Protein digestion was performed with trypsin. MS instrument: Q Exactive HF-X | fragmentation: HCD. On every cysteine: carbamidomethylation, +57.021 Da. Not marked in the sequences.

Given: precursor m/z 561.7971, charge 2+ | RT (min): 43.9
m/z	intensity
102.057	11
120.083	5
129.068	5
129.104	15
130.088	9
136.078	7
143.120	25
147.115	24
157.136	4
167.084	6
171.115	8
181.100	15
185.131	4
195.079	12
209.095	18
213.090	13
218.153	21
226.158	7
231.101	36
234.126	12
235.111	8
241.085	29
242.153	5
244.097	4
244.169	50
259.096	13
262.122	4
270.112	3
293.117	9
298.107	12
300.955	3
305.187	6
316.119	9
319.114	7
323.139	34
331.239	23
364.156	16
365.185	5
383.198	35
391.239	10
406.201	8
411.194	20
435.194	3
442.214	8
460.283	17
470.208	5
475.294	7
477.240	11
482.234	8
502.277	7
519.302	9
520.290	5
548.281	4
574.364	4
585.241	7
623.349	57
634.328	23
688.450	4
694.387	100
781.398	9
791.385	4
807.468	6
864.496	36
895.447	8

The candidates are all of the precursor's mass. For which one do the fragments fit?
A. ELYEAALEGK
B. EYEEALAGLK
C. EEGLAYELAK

C, namely EEGLAYELAK.

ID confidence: 99%
Peak labels:
147.115 → y1+
218.153 → y2+
331.239 → y3+
460.283 → y4+
623.349 → y5+
694.387 → y6+
807.468 → y7+
864.496 → y8+
259.096 → b2+
316.119 → b3+
129.104 → y1-H2O+
130.088 → y1-NH3+
241.085 → b2-H2O+
298.107 → b3-H2O+
411.194 → b4-H2O+
482.234 → b5-H2O+
102.057 → a1+
231.101 → a2+
143.120 → int GL-CO
157.136 → int LA-CO
171.115 → int GL
185.131 → int LA
235.111 → int AY
242.153 → int GLA
293.117 → int YE
364.156 → int AYE
406.201 → int YEL
477.240 → int LAYE
136.078 → imm(Y)